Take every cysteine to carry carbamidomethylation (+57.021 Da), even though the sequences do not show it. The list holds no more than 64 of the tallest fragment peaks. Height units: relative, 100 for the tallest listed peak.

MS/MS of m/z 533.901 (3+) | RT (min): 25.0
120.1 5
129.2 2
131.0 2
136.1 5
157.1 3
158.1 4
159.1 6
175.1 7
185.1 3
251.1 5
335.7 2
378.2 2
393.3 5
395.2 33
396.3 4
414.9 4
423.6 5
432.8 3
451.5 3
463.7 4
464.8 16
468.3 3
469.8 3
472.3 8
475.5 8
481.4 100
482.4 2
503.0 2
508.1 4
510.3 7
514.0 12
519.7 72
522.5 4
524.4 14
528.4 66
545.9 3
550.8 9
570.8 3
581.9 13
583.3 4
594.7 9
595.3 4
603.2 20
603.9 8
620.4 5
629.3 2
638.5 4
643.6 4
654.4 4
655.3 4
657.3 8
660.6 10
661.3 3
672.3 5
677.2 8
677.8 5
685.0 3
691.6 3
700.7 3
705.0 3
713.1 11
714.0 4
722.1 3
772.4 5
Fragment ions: 175.1 = y1 | 395.2 = y3 | 510.3 = y4 | 657.3 = y5 | 772.4 = y6 | 464.8 = y7++ | 550.8 = y9++ | 481.4 = y12+++ | 159.1 = b1 | 672.3 = b6 | 603.2 = b10++ | 157.1 = y1-H2O | 158.1 = y1-NH3 | 131.0 = a1 | 472.3 = b8++ or a4 | 594.7 = b10-H2O++ or b10-NH3++ | 713.1 = y12-NH3++ or b12++ | 120.1 = immonium F | 136.1 = immonium Y | 396.3 = y3 13C
Proposed peptide: [Carbamyl]-DANRGDRDFDYGR, probability 85%; alternatively none of these, probability 15%
PTMs: carbamylation on the N-terminus
Formula: C64H94N24O25
Theoretical neutral mass: 1598.6822 Da
Share of listed intensity explained: 45%
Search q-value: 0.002

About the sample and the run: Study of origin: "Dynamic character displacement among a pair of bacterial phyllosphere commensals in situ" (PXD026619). Organisms in this study: Rhizobium sp. Leaf68 and Sphingomonas sp. Leaf257. Proteins were proteolysed with trypsin. Instrument: Orbitrap Fusion; fragmentation: HCD. The fragment scans are low resolution (about ±0.5 m/z).